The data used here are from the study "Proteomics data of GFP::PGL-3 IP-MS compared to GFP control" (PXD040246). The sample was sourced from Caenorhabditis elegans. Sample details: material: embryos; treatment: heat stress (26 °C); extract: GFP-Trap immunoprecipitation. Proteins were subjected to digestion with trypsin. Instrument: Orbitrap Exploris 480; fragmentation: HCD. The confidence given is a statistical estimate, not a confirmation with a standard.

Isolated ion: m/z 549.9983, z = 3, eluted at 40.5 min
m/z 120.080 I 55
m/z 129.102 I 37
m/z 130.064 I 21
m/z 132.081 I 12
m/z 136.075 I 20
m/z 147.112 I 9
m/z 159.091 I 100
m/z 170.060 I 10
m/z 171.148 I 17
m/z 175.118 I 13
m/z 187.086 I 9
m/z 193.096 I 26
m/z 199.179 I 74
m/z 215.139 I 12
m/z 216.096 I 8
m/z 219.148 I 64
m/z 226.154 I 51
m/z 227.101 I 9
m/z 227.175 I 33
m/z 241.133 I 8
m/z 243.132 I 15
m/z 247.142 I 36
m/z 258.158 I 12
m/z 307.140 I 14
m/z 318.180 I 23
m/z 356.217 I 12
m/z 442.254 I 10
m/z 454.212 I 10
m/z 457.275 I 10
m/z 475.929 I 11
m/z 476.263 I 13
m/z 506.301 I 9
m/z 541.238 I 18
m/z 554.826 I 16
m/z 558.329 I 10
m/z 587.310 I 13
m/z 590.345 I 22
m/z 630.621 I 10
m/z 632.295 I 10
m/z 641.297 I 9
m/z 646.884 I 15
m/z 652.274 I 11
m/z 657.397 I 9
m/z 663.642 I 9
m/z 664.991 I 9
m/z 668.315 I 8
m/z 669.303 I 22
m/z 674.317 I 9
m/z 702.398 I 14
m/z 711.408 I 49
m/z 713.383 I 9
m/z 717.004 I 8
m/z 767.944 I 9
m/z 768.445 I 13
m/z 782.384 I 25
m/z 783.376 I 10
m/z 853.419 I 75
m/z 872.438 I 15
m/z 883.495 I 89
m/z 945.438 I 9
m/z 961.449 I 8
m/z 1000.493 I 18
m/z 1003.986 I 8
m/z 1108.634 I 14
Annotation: 175.118 = y1, 199.179 = a2, 227.175 = b2, 356.217 = b3, 442.254 = y8++, 506.301 = y9++, 554.826 = y10++, 558.329 = y5, 590.345 = y11++, 646.884 = y12++, 657.397 = y6, 702.398 = y13-H2O++, 711.408 = y13++, 767.944 = y14++, 768.445 = y7-H2O, 883.495 = y8, 1108.634 = y10
Top candidate: LLELAPKPEVAAQIR
Certainty: 99%
Modifications: none; Chemical formula: C75H130N20O21; Calculated monoisotopic mass: 1646.9719 Da; Precursor error: +0.7 ppm; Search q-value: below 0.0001; From protein: Coatomer subunit alpha (copa-1, Q9N4H7); Organism: Caenorhabditis elegans; Order not shown by the fragments: P8-E9, A11-I14